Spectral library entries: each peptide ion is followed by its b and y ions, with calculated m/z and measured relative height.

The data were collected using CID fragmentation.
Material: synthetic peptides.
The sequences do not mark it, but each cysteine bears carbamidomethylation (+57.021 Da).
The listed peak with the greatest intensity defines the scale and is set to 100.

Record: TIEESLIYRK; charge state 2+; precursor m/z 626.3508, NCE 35
215.139 19 b2+
303.214 10 y2+
344.182 10 b3+
346.726 1 y5++
390.242 5 y6++
454.764 11 y7++
466.277 46 y3+
473.224 7 b4+
519.285 98 y8++
553.298 5 b9++
560.256 5 b5+
575.827 14 y9++
579.361 57 y4+
673.340 6 b6+
692.445 30 y5+
779.477 66 y6+
786.424 3 b7+
908.520 46 y7+
1037.563 100 y8+
1105.589 13 b9+

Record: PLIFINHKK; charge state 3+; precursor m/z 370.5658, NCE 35
147.113 8 y1+
206.637 2 y3++
211.144 35 b2+
263.658 4 y4++
275.208 3 y2+
320.200 3 y5++
324.228 9 b3+
393.735 25 y6++
412.267 8 y3+
418.245 5 b7++
450.277 100 y7++
471.297 17 b4+
482.292 29 b8++
506.819 43 y8++
526.310 13 y4+
584.381 4 b5+
639.394 8 y5+
786.462 6 y6+

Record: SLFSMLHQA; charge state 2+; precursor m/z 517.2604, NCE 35
201.123 45 b2+
218.114 4 y2+
300.152 3 y5++
348.192 23 b3+
355.172 26 y3+
408.707 10 b7++
417.202 64 y7++
435.224 14 b4+
468.257 43 y4+
472.737 51 b8++
473.744 59 y8++
566.264 17 b5+
599.297 14 y5+
679.348 17 b6+
686.329 42 y6+
816.407 14 b7+
833.397 100 y7+
944.466 3 b8+

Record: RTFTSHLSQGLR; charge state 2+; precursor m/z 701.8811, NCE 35
345.224 8 y3+
365.685 12 b6++
405.224 8 b3+
422.227 12 b7++
449.249 54 y8++
465.743 8 b8++
473.283 12 y4+
499.773 8 y9++
506.272 12 b4+
529.773 19 b9++
558.283 100 b10++
560.315 31 y5+
573.307 12 y10++
593.304 19 b5+
614.825 23 b11++
623.831 31 y11++
673.399 31 y6+
730.363 31 b6+
810.458 27 y7+
843.447 42 b7+
897.490 23 y8+
930.479 15 b8+
998.538 19 y9+
1058.538 15 b9+
1115.559 12 b10+
1145.606 31 y10+
1228.643 62 b11+
1246.654 69 y11+

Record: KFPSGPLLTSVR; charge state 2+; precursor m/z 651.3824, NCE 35
276.171 12 b2+
361.219 1 y3+
462.267 5 y4+
513.801 54 y10++
517.277 1 b5+
575.351 3 y5+
587.335 80 y11++
785.488 9 y7+
840.498 1 b8+
842.509 10 y8+
929.541 10 y9+
1026.594 100 y10+
1028.578 3 b10+
1127.646 2 b11+
1173.663 11 y11+

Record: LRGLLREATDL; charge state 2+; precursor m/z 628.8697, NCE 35
270.192 2 b2+
355.245 2 b6++
419.767 4 b7++
505.809 2 b9++
553.382 2 b5+
563.322 100 b10++
572.328 74 y10++
987.547 7 y9+

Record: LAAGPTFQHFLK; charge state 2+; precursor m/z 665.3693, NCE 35
256.166 2 b3+
260.197 4 y2+
313.187 5 b4+
407.265 10 y3+
462.240 26 b9++
509.279 24 y8++
511.287 2 b6+
535.775 6 b10++
537.790 44 y9++
544.324 17 y4+
573.309 100 y10++
592.317 5 b11++
608.827 38 y11++
658.356 4 b7+
672.383 4 y5+
786.414 8 b8+
819.451 11 y6+
920.499 5 y7+
923.473 8 b9+
1017.552 29 y8+
1070.542 8 b10+
1074.573 14 y9+
1145.610 13 y10+
1183.626 29 b11+
1216.647 1 y11+

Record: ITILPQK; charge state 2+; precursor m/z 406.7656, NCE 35
147.113 2 y1+
215.139 37 b2+
299.700 2 y5++
328.223 3 b3+
350.224 2 y6++
372.224 13 y3+
441.307 6 b4+
485.308 16 y4+
598.392 100 y5+
666.419 3 b6+
699.440 16 y6+

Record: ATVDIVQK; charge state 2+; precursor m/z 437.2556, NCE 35
147.113 10 y1+
173.092 30 b2+
275.171 5 y2+
351.213 22 y6++
374.240 10 y3+
387.187 7 b4+
401.737 13 y7++
487.324 13 y4+
500.271 7 b5+
599.340 5 b6+
602.351 50 y5+
701.419 100 y6+
727.398 18 b7+
802.467 3 y7+

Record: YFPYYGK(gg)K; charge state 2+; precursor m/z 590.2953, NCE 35
311.139 14 b2+
435.229 100 y6++
446.272 3 y3+
508.764 4 y7++
571.255 2 b4+
609.336 6 y4+
734.318 2 b5+
772.399 3 y5+
869.452 58 y6+

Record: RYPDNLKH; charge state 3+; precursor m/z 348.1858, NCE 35
156.077 40 y1+
199.132 6 y3++
209.116 8 b3++
256.153 100 y4++
266.629 9 b4++
284.172 14 y2+
320.172 54 b2+
323.651 2 b5++
362.193 4 y6++
397.256 19 y3+
444.240 4 b7++
511.299 10 y4+
532.251 75 b4+
626.326 4 y5+
646.294 14 b5+
759.378 4 b6+

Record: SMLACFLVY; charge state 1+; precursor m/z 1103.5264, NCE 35
563.232 2 b5+
701.333 3 y5+
710.300 10 b6+
772.370 1 y6+
823.384 35 b7+
885.454 2 y7+
922.453 100 b8+

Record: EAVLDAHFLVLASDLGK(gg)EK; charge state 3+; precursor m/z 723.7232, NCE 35
276.155 4 y2+
300.155 6 b3+
344.703 4 y5++
402.217 1 y6++
413.239 3 b4+
442.219 1 b8++
445.733 13 y7++
481.251 17 y8++
498.761 8 b9++
518.293 19 y3+
537.793 24 y9++
548.295 24 b10++
575.315 100 y4+
587.327 7 y10++
599.304 4 b6+
604.837 24 b11++
640.356 18 b12++
643.869 4 y11++
683.872 5 b13++
688.399 46 y5+
736.362 2 b7+
741.385 18 b14++
785.933 6 y13++
797.927 6 b15++
803.426 42 y6+
821.452 11 y14++
826.438 7 b16++
878.965 38 y15++
883.431 5 b8+
890.458 91 y7+
935.507 31 y16++
947.507 9 b17++
961.495 51 y8+
985.041 12 y17++
996.515 13 b9+
1012.028 6 b18++
1020.560 4 y18++
1074.579 15 y9+
1095.583 35 b10+
1173.647 3 y10+
1208.667 8 b11+
1279.704 4 b12+
1481.763 2 b14+